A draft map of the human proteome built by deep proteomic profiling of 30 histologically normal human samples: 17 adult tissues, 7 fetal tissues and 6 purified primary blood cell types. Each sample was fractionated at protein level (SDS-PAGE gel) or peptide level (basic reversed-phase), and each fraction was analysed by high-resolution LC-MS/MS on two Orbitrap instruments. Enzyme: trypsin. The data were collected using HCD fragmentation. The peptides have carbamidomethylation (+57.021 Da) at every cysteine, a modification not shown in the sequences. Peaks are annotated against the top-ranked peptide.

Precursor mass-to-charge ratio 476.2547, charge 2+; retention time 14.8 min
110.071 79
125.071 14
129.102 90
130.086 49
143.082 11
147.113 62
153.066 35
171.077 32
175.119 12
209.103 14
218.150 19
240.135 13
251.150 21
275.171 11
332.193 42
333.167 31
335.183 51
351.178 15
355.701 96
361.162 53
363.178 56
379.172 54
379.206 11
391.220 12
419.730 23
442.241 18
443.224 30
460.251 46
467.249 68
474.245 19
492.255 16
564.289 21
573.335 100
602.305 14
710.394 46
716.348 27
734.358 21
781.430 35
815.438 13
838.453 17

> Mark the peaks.
147.113 y1+; 218.150 y2+; 275.171 y3+; 332.193 y4+; 460.251 y5+; 573.335 y6+; 710.394 y7+; 355.701 y7++; 781.430 y8+; 391.220 y8++; 838.453 y9+; 419.730 y9++; 171.077 b2+; 379.172 b4+; 492.255 b5+; 734.358 b8+; 129.102 y1-H2O+; 130.086 y1-NH3+; 443.224 y5-NH3+; 153.066 b2-H2O+; 361.162 b4-H2O+; 474.245 b5-H2O+; 602.305 b6-H2O+; 716.348 b8-H2O+; 143.082 a2+; 351.178 a4+; 467.249 precursor-H2O++; 209.103 int(AH); 251.150 int(HL); 379.206 int(HLQ); 110.071 imm. H

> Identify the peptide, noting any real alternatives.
{"(ac)-AGAHLQGGAK": "99%"}

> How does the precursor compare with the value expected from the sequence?
Error in ppm: +1.5 (calculated m/z 476.2540).